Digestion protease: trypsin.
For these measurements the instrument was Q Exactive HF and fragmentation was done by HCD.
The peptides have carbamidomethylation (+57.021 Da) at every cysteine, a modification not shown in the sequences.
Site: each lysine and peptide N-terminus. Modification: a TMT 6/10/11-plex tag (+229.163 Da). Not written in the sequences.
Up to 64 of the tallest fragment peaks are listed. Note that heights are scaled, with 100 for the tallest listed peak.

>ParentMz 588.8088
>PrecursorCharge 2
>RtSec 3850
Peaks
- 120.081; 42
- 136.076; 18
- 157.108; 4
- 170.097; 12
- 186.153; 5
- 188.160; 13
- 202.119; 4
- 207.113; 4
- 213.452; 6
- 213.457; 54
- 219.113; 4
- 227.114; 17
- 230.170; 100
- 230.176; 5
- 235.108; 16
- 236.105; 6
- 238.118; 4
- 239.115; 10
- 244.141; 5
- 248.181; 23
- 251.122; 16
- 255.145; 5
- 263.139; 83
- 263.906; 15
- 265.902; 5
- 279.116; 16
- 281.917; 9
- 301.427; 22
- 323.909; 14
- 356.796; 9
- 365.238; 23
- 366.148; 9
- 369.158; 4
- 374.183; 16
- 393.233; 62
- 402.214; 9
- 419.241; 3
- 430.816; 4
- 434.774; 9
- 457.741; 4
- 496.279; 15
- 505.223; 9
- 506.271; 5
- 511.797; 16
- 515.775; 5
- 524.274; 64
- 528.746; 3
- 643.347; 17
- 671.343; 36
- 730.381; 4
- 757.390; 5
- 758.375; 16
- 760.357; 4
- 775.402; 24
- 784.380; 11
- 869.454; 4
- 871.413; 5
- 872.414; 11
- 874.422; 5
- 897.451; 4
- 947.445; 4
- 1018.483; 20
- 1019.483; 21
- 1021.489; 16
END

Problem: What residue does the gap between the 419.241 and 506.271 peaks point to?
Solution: Difference 87.030, in line with serine (S) (residue mass 87.032).

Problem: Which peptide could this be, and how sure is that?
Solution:
#1 YMFSRPF (confidence 0.90)

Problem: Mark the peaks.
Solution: 120.08 F immonium, 136.08 Y immonium, 207.11 int(FS-CO), 230.17 cleaved tag, 235.11 int(FS), 244.14 int(SR), 251.12 int(MF-CO), 263.14 y2, 279.12 int(MF), 365.24 a1, 366.15 int(MFS), 393.23 b1, 402.21 y3-NH3, 419.24 y3, 457.74 b5^2, 496.28 a2, 506.27 y4, 524.27 b2, 643.35 a3, 671.34 b3, 730.38 a4, 758.38 b4, 784.38 y6, 897.45 b5-NH3

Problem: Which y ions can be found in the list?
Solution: y2, y3, y4 and y6.

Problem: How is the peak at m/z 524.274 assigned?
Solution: It is b2 at m/z 524.274: the first 2 residues (YM), charge 1+.